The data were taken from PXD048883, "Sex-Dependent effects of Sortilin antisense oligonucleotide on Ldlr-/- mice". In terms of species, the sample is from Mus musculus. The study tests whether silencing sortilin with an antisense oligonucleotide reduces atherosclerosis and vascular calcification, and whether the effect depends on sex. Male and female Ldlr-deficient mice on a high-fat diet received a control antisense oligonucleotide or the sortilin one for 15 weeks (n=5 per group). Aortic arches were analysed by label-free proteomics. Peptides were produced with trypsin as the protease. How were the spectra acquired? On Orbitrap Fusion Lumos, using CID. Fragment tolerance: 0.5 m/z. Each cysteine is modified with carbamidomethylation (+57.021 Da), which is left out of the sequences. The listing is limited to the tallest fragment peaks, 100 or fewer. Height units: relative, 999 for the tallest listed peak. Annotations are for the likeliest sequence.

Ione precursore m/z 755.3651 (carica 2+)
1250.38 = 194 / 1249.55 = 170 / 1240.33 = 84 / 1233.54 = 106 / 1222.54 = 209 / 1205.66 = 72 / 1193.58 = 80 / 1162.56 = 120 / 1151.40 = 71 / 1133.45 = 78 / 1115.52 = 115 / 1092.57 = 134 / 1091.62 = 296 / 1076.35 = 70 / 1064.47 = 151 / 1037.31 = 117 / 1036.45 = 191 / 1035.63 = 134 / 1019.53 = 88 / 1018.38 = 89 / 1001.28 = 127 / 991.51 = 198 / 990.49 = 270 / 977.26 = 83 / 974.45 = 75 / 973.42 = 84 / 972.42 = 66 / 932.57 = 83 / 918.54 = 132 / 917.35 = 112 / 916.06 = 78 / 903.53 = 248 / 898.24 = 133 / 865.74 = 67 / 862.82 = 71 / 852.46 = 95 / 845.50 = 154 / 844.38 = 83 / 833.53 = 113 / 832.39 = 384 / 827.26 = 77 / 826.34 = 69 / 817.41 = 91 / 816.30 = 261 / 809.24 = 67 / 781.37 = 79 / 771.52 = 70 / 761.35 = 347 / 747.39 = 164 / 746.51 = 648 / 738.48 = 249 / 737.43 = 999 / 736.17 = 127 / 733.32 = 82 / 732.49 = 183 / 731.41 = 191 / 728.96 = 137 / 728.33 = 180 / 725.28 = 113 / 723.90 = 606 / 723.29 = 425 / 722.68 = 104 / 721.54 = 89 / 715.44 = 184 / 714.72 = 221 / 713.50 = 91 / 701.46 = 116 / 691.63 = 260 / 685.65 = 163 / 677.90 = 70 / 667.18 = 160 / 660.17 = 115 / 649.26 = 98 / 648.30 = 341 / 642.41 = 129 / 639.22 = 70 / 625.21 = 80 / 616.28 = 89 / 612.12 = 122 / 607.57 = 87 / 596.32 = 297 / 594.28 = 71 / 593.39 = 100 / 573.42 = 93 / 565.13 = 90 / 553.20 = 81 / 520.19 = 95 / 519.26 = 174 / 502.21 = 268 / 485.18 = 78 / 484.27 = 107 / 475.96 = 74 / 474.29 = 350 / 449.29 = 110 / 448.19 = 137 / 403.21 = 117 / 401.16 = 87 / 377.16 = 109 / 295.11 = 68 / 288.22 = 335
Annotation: 377.16 = y3 +TTR; 448.19 = y4 +A; 519.26 = y5 +A; 648.30 = y6 +E; 761.35 = y7 +I; 832.39 = y8 +A; 903.53 = y9 +A; 990.49 = y10 +S; 1091.62 = y11 +T; 1162.56 = y12 +A; 1233.54 = y13 +A; 520.19 = b5; 1133.45 = b12; 972.42 = y10-H2O; 401.16 = b4-H2O; 844.38 = b9-H2O; 1115.52 = b12-H2O; 502.21 = b5-H2O or y5-NH3; 973.42 = b10-H2O or y10-NH3; 746.51 = parent-H2O++; 649.26 = y6 isotope; 833.53 = y8 isotope; 991.51 = y10 isotope; 1092.57 = y11 isotope
Hits: {"EM(+15.99)AATSAAIEAATTR": "confident, 99%"}
Mods: oxidation on M2
Matched intensity: 29%
Bond coverage: 11 of 14
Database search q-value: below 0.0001
Protein: Huntingtin-interacting protein 1 (Hip1, Q8VD75)
Protein's organism: Mus musculus
Stretches of unproven order: E1-M2, T13-R15